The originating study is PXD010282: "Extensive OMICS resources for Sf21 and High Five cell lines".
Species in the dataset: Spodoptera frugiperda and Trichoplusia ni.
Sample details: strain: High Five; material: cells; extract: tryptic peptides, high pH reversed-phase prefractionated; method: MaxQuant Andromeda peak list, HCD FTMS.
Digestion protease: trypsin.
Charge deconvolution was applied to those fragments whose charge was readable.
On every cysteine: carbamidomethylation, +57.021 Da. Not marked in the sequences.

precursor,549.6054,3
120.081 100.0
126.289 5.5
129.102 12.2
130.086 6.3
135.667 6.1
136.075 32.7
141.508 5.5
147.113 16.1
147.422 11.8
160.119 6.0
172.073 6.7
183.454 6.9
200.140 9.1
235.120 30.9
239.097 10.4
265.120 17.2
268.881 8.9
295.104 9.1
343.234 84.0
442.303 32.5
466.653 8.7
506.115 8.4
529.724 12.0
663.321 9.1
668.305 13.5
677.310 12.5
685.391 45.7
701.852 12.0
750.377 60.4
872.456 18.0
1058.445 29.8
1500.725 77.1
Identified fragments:
ion	m/z
y1 +K	147.113
y3 +PV	343.234
y4 +V	442.303
y7 +GAD	685.391
y13++	701.852
y14++ +P	750.377
b14	1500.725
y1-H2O	129.102
y1-NH3	130.086
imm. F	120.081
Best candidate: FPERDSTEGADVPVK (prob. 0.90)
PTMs: none
Chemical formula: C71H111N19O26
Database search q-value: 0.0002
Order not shown by the fragments: E3-E8, G9-D11, P13-V14